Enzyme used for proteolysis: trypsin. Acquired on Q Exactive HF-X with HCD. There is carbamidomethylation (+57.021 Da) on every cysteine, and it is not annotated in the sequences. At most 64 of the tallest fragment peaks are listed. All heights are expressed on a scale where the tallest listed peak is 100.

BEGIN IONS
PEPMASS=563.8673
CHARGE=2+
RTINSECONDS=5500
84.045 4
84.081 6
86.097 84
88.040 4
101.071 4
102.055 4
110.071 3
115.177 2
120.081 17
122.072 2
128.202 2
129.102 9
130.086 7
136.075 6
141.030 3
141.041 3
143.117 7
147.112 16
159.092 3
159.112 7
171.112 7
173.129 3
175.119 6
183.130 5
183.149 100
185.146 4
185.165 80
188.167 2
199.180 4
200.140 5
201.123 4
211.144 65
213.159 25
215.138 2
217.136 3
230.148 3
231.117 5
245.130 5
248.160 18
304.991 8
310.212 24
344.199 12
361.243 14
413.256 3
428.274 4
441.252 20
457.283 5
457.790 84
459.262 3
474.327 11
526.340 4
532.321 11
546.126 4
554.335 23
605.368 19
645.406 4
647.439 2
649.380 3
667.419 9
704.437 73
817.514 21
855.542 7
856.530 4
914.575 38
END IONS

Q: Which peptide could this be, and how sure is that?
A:
#1 VLPIVMIITK [99%]

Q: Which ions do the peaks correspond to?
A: 147.112 [y1], 248.160 [y2], 361.243 [y3], 474.327 [y4], 605.368 [y5], 704.437 [y6], 817.514 [y7], 914.575 [y8], 457.790 [y8^2+], 213.159 [b2], 310.212 [b3], 129.102 [y1-H2O], 130.086 [y1-NH3], 230.148 [y2-H2O], 185.165 [a2], 183.149 [int LP-CO], 211.144 [int LP], 215.138 [int IT], 217.136 [int MI-CO], 231.117 [int VM], 245.130 [int MI], 344.199 [int IVM], 441.252 [int PIVM], 457.283 [int IVMI], 459.262 [int MIIT], 554.335 [int PIVMI], 667.419 [int PIVMII], 84.081 [K-NH3 immonium], 86.097 [L/I immonium]

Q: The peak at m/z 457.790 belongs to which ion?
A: The ion y8^2+ gives the peak at m/z 457.790; it corresponds to the last 8 residues (PIVMIITK), charge 2+.

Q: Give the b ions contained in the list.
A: b2 and b3.

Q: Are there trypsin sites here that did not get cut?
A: Missed cleavages: none.

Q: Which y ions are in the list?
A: y1, y2, y3, y4, y5, y6, y7 and y8.